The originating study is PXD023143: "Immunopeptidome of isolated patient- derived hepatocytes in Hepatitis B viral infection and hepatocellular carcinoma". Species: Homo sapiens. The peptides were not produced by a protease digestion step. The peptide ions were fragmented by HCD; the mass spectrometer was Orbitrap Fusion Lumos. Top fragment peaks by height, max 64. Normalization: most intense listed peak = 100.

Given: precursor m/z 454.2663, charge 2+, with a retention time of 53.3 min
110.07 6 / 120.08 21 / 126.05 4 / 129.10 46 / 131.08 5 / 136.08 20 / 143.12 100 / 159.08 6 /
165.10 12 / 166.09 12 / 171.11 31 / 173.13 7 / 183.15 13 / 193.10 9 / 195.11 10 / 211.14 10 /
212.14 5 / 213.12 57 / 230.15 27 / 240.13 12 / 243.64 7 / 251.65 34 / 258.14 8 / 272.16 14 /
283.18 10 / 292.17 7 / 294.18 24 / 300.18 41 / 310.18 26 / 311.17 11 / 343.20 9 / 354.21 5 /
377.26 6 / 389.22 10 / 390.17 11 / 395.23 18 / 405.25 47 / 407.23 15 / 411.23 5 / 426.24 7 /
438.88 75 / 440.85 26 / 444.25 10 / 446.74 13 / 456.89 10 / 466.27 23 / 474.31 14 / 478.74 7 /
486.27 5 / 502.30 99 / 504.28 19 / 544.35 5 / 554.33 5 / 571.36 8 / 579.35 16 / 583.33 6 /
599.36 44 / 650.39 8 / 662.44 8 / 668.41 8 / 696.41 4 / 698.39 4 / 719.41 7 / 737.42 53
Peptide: AVSAIATKF
Chance of being right: 99%
Theoretical neutral mass: 906.5175 Da
Mass error: +0.6 ppm
Intensity explained: 33%
Bonds covered: 7 of 8
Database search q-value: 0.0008
Source protein: Ketimine reductase mu-crystallin (CRYM, Q14894)
Location: 122-130
Organism: Homo sapiens
Measured neutral mass: 906.518 Da
Order taken from the database: A1-V2
Peak assignments:
m/z 120.08: imm. F
m/z 143.12: a2
m/z 166.09: y1
m/z 171.11: b2
m/z 230.15: a3
m/z 240.13: b3-H2O
m/z 258.14: b3
m/z 272.16: SAI internal
m/z 294.18: y2
m/z 311.17: b4-H2O
m/z 343.20: SAIA internal
m/z 395.23: y3
m/z 466.27: y4
m/z 579.35: y5
m/z 650.39: y6
m/z 719.41: y7-H2O
m/z 737.42: y7